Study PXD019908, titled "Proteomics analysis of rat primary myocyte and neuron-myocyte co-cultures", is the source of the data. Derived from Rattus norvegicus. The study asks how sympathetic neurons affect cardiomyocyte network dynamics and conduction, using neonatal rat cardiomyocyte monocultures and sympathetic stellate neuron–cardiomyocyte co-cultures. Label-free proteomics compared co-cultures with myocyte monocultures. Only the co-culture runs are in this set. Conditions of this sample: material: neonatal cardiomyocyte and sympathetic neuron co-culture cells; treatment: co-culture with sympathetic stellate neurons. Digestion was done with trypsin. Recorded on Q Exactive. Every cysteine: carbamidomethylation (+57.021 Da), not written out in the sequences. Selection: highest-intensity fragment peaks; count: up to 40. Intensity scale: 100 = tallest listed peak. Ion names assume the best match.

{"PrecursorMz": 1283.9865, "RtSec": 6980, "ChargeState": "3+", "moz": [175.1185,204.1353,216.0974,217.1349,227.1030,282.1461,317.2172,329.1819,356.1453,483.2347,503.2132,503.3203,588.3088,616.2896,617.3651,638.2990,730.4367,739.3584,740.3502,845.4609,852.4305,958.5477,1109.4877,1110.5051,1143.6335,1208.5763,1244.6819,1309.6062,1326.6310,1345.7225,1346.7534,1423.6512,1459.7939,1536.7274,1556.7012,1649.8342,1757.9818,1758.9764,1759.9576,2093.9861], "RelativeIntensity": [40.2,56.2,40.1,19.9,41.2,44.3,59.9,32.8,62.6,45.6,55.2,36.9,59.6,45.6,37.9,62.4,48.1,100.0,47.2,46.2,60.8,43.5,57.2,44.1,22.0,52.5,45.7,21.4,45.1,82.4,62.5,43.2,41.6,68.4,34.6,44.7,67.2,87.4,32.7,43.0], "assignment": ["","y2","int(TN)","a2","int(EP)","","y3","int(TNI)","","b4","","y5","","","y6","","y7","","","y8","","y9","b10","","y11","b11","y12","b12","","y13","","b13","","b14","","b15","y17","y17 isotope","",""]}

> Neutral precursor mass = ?
By the relation M = (m/z − 1.00728) × 3, M is 3848.938 Da.

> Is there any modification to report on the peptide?
Nope.

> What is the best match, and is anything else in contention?
MIHTPDADLDVTNILQADEPTTLTTNALDLNSVLGK, 99%

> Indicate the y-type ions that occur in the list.
y2, y3, y5, y6, y7, y8, y9, y11, y12, y13 and y17.